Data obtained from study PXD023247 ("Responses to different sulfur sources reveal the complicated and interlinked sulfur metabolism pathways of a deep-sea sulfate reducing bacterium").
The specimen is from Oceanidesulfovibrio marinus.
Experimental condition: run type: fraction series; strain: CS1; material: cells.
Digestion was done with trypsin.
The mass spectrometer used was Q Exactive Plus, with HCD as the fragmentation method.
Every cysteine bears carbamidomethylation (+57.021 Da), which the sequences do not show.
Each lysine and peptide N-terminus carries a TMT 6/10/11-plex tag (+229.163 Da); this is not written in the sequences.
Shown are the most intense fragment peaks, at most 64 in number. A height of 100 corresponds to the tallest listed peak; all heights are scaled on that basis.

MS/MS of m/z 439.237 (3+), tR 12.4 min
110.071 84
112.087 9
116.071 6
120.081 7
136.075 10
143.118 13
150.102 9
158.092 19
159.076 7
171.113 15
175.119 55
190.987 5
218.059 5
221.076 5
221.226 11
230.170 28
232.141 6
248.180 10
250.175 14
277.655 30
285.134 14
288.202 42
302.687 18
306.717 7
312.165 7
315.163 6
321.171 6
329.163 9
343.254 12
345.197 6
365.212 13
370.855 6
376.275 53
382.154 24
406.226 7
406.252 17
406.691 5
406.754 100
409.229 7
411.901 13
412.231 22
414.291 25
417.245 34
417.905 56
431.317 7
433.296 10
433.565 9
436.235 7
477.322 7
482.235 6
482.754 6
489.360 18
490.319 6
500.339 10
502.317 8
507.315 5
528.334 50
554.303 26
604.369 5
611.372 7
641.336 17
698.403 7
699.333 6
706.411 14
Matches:
* LANM[Oxidation]SHELR - 50%
* LANM[Oxidation]SHEIR - 50%
Matched peaks, taking the likeliest candidate: imm H = 110.071 | precursor-CH4SO+++ = 417.905 | y1 = 175.119 | b3 = 528.334 | y2 = 288.202 | y3 = 417.245 | y4++ = 277.655 | cleaved tag = 230.170 | y4 = 554.303 | b2 = 414.291 | y1-NH3 = 158.092 | y5 = 641.336 | b1 = 343.254 | a3 = 500.339 | imm R-NH3 = 112.087 | precursor-NH3+++ = 433.565 | b4-CH4SO = 611.372 | b5-CH4SO = 698.403 | y5-H2O++ = 312.165 | y5++ = 321.171